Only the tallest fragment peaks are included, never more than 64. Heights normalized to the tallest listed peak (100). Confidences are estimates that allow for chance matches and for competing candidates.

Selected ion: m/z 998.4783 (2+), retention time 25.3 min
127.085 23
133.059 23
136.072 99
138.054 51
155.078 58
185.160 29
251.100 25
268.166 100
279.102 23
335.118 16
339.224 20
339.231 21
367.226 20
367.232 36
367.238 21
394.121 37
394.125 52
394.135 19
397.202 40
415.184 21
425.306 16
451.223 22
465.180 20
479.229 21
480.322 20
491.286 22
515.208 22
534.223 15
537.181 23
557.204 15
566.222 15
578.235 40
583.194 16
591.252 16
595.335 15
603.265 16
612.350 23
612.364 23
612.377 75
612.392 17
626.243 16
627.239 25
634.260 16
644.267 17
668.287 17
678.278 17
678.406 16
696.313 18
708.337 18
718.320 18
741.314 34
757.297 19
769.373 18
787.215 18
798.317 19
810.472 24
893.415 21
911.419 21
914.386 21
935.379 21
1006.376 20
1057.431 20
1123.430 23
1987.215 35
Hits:
1. YDDIAYSEDNPTPGIVIN	0.90
Elemental formula: C88H130N20O33
Error: +15.6 ppm
Share of listed intensity explained: 35%
Bonds covered: 7 of 17
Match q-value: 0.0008
Protein match: Legumain (LGMN, Q99538)
Position in protein: 71-88
Measured neutral mass: 1994.942 Da
Order not shown by the fragments: Y1-D2, I4-A5, S7-N10, P11-T12, P13-I17
Peak identities: 133.059 y1, 136.072 a1, 251.100 a2, 268.166 internal PGI, 279.102 b2, 367.232 internal PGIV, 394.125 b3, 415.184 internal DDIA, 480.322 internal PGIVI, 578.235 b5, 595.335 y6-NH3, 612.377 y6, 741.314 b6, 810.472 y8

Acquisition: The sample under study is from Homo sapiens. Recorded for this sample: run type: fraction series; strain: IHW09061; material: HLA-homozygous B lymphoblastoid cells; medium: RPMI with 15% fetal bovine serum and sodium pyruvate; extract: HLA-DQ-bound peptides (SPVL3 antibody affinity eluate); fraction: RP-HPLC fraction 22. No protease was added before measurement. Measured on TripleTOF 5600.